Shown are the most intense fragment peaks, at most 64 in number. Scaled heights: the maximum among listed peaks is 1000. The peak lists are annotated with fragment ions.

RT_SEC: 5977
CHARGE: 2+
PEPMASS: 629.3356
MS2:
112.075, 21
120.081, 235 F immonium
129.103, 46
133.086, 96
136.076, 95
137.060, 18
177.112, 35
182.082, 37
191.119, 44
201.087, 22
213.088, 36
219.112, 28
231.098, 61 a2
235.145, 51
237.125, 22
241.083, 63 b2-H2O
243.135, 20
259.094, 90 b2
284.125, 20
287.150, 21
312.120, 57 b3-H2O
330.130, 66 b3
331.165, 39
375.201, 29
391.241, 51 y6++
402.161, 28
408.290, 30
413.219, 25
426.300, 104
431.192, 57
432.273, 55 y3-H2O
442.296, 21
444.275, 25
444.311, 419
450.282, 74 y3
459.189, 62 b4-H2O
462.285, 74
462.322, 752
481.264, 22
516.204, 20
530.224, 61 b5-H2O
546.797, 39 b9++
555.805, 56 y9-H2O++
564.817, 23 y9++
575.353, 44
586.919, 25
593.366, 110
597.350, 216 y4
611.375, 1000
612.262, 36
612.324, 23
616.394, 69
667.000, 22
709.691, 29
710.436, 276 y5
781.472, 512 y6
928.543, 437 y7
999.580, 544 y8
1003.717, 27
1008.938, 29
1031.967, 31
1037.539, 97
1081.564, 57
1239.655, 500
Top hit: EEAFAIFRKF, secure, 99%
Modifications: none; Mass error: +1.0 ppm; Cleavages seen: 8 of 9; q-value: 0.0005; Order not fixed by the main ion series: R8-K9

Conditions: The sample was taken from Homo sapiens. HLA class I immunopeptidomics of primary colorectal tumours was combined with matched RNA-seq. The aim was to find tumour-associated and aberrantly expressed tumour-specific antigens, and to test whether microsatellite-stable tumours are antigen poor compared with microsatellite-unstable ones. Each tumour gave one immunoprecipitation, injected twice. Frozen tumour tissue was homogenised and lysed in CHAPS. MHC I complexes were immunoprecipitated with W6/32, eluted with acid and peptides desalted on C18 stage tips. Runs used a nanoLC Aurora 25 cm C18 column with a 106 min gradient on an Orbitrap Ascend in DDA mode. Sample details: material: primary tumor tissue (colon); clinical group: colorectal signet ring cell carcinoma; extract: HLA class I peptides (W6/32 immunoprecipitation). Enzyme: none (no digestion step). Instrument for these spectra: Orbitrap Ascend.